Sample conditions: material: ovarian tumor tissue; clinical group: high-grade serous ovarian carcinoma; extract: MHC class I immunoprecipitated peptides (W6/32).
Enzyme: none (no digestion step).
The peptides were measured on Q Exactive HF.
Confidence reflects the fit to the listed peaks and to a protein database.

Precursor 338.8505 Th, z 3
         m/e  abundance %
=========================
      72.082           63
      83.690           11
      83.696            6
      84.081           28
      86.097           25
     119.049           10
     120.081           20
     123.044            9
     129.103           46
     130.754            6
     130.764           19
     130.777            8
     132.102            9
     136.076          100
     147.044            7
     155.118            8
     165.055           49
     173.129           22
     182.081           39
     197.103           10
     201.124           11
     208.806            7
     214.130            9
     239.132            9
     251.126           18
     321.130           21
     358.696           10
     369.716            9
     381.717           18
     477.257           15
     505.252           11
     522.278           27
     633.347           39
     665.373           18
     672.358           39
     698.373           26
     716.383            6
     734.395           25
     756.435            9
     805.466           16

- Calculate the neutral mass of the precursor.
  In daltons, 1013.530, from (m/z − 1.00728) × 3.

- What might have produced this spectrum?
  1) GRGSFKTVY - 99%

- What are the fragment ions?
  [(72.082, "V immonium"), (84.081, "K-NH3 immonium"), (120.081, "F immonium"), (136.076, "Y immonium"), (182.081, "y1+"), (197.103, "b2-NH3+"), (214.130, "b2+"), (358.696, "b7-H2O++"), (477.257, "a5+"), (505.252, "b5+"), (633.347, "b6+"), (716.383, "b7-H2O+"), (734.395, "b7+")]

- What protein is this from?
  Serine/threonine-protein kinase WNK4 (WNK4, Q96J92), residues 181 to 189; the same sequence is also encoded elsewhere (other genes: 2).

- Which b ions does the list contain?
  b2, b5, b6 and b7.

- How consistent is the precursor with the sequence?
  With a calculated m/z of 338.8504, the error comes to +0.2 ppm.

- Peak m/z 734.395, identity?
  The signal at m/z 734.395 is annotated b7+: the first 7 residues (GRGSFKT), charge 1+.